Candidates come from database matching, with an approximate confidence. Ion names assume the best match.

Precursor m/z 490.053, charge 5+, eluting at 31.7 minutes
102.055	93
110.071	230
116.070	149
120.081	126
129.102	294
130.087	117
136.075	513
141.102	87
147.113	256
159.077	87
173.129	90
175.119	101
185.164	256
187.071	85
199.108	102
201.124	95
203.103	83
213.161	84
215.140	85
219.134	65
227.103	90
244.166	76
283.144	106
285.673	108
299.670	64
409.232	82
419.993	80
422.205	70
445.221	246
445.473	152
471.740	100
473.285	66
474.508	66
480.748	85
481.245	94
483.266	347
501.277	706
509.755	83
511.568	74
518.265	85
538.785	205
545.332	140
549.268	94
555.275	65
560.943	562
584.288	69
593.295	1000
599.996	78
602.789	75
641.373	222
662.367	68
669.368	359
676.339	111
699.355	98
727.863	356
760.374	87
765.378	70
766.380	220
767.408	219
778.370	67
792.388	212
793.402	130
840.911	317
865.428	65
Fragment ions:
y1 +R	175.119
y3 +PH	409.232
y9++	538.785
y12++ +PSH	699.355
y13++ +G	727.863
y14++ +E	792.388
y15++ +P	840.911
y15+++	560.943
y16+++ +P	593.295
b5	501.277
b6++ +P	299.670
b7 +A	669.368
y8-H2O++	481.245
b2-NH3++	120.081
b5-H2O	483.266
a5	473.285
a7	641.373
internal AS	159.077
internal EG	187.071
internal TP	199.108
internal PE	227.103
internal PAPPEG	549.268
E immonium	102.055
H immonium	110.071
Top hit: RVASSPAPPEGPSHPREPSTPHR (confidence 0.90)
Elemental formula: C104H164N36O33; Share of listed intensity explained: 53%; Bonds covered: 10 of 22; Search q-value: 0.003; From protein: Citron Rho-interacting kinase (CIT, O14578); Residues: 1936-1958; Species: Homo sapiens; Precursor neutral mass: 2445.229 Da; Order not shown by the fragments: R1-S5, P12-H14, P15-T20, P21-H22

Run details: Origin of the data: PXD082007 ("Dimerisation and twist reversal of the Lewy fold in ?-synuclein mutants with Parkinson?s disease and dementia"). The biological source of the sample is Homo sapiens. Sample details: material: brain; extract: sarkosyl-insoluble fraction; method: label-free LC-MS/MS, Q Exactive Plus. Digestion was done with trypsin. Fragmentation | HCD.